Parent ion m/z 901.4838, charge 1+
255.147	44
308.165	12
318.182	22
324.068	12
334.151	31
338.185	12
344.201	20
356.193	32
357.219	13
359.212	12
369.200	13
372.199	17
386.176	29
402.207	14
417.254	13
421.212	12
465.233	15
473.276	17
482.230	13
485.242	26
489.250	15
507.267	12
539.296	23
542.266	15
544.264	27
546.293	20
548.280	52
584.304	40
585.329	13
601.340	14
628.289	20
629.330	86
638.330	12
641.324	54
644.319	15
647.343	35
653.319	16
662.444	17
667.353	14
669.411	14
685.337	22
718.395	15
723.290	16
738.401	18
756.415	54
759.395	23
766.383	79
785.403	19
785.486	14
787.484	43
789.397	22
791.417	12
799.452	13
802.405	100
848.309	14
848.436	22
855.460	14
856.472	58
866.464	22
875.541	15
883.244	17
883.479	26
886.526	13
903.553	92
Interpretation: LFGVETHV
Certainty: 99%
PTMs: none; Calculated monoisotopic mass: 900.4705 Da; Explained intensity: 30%; Cleavages seen: 5 of 7; Source protein: Isochorismatase domain-containing protein 1 (ISOC1, Q96CN7); Protein positions: 207-214; Precursor neutral mass: 900.477 Da
Peaks accounted for:
255.147	44 (y2)
308.165	12 (unknown)
318.182	22 (b3)
324.068	12 (unknown)
334.151	31 (unknown)
338.185	12 (y3-H2O)
344.201	20 (unknown)
356.193	32 (y3)
357.219	13 (unknown)
359.212	12 (unknown)
369.200	13 (unknown)
372.199	17 (unknown)
386.176	29 (unknown)
402.207	14 (unknown)
417.254	13 (b4)
421.212	12 (unknown)
465.233	15 (unknown)
473.276	17 (unknown)
482.230	13 (unknown)
485.242	26 (y4)
489.250	15 (unknown)
507.267	12 (unknown)
539.296	23 (unknown)
542.266	15 (unknown)
544.264	27 (unknown)
546.293	20 (b5)
548.280	52 (unknown)
584.304	40 (y5)
585.329	13 (unknown)
601.340	14 (unknown)
628.289	20 (unknown)
629.330	86 (b6-H2O)
638.330	12 (unknown)
641.324	54 (y6)
644.319	15 (unknown)
647.343	35 (b6)
653.319	16 (unknown)
662.444	17 (unknown)
667.353	14 (unknown)
669.411	14 (unknown)
685.337	22 (unknown)
718.395	15 (unknown)
723.290	16 (unknown)
738.401	18 (unknown)
756.415	54 (unknown)
759.395	23 (unknown)
766.383	79 (b7-H2O)
785.403	19 (unknown)
785.486	14 (unknown)
787.484	43 (unknown)
789.397	22 (unknown)
791.417	12 (unknown)
799.452	13 (unknown)
802.405	100 (unknown)
848.309	14 (unknown)
848.436	22 (unknown)
855.460	14 (unknown)
856.472	58 (unknown)
866.464	22 (unknown)
875.541	15 (unknown)
883.244	17 (unknown)
883.479	26 (prec-H2O)
886.526	13 (unknown)
903.553	92 (unknown)

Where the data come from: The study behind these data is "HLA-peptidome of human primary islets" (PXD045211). Material from Homo sapiens was analysed. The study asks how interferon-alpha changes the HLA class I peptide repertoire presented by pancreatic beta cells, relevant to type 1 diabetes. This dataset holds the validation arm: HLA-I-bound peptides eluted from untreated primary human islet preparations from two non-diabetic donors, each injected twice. The spectra come from peptides that were not subjected to protease digestion. Spectrometer: timsTOF SCP.